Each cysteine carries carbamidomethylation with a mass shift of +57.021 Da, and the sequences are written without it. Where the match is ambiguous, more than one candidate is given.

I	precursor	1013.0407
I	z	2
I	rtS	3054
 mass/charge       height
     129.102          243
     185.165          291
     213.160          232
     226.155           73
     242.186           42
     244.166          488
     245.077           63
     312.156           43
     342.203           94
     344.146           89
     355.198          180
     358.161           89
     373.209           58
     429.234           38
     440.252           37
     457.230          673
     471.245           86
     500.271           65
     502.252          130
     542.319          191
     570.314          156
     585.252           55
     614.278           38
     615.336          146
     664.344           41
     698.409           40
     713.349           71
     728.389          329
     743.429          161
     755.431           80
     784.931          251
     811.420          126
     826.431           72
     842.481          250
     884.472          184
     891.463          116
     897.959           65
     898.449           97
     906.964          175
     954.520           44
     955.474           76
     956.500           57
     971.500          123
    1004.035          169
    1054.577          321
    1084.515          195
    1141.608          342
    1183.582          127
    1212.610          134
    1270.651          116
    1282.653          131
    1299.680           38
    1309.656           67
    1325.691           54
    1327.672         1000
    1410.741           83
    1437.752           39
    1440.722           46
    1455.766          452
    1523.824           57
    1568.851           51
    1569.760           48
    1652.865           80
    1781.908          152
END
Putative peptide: LVEDIKGESPDVKIEEPK
Estimated probability: 0.99
PTMs: none
Chemical formula: C89H149N21O32
Calculated monoisotopic mass: 2024.0678 Da
Error: -0.4 ppm
Intensity explained: 86%
Backbone bonds with an ion: 15 of 17
Neutral mass: 2024.067 Da
Residues the ladder does not order: P10-D11, P17-K18
Annotated peaks: y2 at 244.166 | y3 at 373.209 | y4 at 502.252 | y5 at 615.336 | y6 at 743.429 | y9 at 1054.577 | y10 at 1141.608 | y11 at 1270.651 | y12 at 1327.672 | y12 2+ at 664.344 | y13 at 1455.766 | y13 2+ at 728.389 | y14 at 1568.851 | y14 2+ at 784.931 | y16 2+ at 906.964 | y17 2+ at 956.500 | b2 at 213.160 | b3 at 342.203 | b4 at 457.230 | b5 at 570.314 | b6 at 698.409 | b7 at 755.431 | b8 at 884.472 | b9 at 971.500 | b11 at 1183.582 | b12 at 1282.653 | b13 at 1410.741 | b14 at 1523.824 | b15 at 1652.865 | b16 at 1781.908 | b16 2+ at 891.463 | y1-H2O at 129.102 | y2-H2O at 226.155 | y3-H2O at 355.198 | y12-H2O at 1309.656 | y13-H2O at 1437.752 | y16-H2O 2+ at 897.959 | y16-NH3 2+ at 898.449 | a2 at 185.165 | a4 at 429.234 | a5 at 542.319 | parent-H2O 2+ at 1004.035 | internal IK at 242.186 | internal ED at 245.077 | internal PDV at 312.156 | internal VED at 344.146 | internal EDI at 358.161 | internal PDVK at 440.252 | internal KIEE at 500.271

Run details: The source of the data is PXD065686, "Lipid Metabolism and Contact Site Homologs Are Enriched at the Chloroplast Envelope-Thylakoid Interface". Sample organism: Lathyrus oleraceus. Recorded for this sample: material: chloroplast membrane fraction; extract: sucrose gradient membrane fraction, in-gel tryptic digest. Digestion: trypsin. These spectra were measured on Orbitrap Eclipse.